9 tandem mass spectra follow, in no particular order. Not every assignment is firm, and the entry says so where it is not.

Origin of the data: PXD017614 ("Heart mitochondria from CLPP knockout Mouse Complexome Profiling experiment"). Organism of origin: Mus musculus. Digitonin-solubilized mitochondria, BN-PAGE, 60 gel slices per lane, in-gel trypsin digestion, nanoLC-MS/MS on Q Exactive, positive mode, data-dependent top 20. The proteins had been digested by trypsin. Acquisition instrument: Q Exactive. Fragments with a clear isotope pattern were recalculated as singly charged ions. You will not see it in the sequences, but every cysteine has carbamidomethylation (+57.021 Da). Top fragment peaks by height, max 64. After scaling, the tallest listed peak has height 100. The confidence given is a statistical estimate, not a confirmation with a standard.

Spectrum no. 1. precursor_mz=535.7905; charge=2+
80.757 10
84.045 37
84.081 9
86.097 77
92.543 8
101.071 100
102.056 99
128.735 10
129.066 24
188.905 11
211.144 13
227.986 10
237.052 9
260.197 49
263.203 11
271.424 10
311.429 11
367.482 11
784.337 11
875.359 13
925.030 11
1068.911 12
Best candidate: QGNFSLYLK isolated at M+1 (0.35); else something unlisted (0.65)
Peak assignments:
  101.071 a1
  86.097 immonium L/I
  260.197 y2
  84.045 immonium Q-NH3
  84.081 immonium K-NH3

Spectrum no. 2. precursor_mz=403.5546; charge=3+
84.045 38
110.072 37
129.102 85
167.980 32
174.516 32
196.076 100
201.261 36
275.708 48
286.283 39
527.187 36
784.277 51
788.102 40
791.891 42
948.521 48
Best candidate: KMM(+15.99)LDLNKAK isolated at M+1 (0.15); else KM(+15.99)MLDLNKAK isolated at M+1 (0.10); else something unlisted (0.75)
Peak assignments for the leading candidate:
  129.102 y1-H2O
  948.521 y8

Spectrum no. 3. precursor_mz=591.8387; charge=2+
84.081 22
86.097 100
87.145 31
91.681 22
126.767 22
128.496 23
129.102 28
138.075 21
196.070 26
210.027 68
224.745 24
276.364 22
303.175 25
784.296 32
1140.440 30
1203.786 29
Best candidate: KTLQASLHQR isolated at M+1 (0.40); else something unlisted (0.60)
Peak assignments:
  86.097 immonium L/I
  303.175 y2
  84.081 immonium K-NH3

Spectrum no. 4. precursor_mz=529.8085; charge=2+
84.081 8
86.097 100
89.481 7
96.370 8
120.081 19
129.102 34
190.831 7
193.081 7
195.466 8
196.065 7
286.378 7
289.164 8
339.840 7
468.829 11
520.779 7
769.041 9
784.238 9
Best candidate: KLELERNR isolated at M+1 (0.45); else something unlisted (0.55)
Peak assignments:
  86.097 immonium L/I
  289.164 y2
  84.081 immonium K-NH3

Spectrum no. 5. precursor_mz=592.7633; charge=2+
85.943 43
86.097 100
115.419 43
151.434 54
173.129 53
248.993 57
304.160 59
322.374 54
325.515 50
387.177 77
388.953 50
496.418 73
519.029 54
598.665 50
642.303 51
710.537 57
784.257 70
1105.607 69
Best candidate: unassigned

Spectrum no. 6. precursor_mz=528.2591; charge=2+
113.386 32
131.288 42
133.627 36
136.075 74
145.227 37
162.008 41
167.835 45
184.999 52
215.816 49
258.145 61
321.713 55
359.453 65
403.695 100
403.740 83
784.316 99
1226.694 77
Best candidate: no confident match

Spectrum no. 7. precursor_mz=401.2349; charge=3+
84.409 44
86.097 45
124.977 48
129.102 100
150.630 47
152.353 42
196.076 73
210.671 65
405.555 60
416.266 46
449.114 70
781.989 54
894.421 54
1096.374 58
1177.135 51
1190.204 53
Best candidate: KNLLEGEIQR isolated at M+2 (0.25); else something unlisted (0.75)
Peak assignments:
  416.266 y3
  86.097 immonium L/I

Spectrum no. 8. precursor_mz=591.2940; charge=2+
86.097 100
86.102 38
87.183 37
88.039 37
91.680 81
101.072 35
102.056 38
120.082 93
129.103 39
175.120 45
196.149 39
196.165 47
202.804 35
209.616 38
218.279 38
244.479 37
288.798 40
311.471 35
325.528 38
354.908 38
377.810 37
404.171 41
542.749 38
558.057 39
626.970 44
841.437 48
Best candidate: GP(+15.99)P(+15.99)GP(+15.99)P(+15.99)GLQGP(+15.99)K (0.40); else something unlisted (0.60)
Peak assignments:
  86.097 immonium L/I
  841.437 y8
  129.103 y1-H2O
  101.072 immonium Q

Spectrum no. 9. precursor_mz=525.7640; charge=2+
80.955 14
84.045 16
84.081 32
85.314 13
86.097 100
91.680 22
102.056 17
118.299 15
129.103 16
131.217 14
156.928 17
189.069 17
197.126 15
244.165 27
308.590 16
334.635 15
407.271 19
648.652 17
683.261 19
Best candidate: KM(+15.99)LTGSGDPK isolated at M+1 (0.30); else something unlisted (0.70)
Peak assignments:
  86.097 immonium L/I
  84.081 immonium K-NH3
  244.165 y2
  129.103 y1-H2O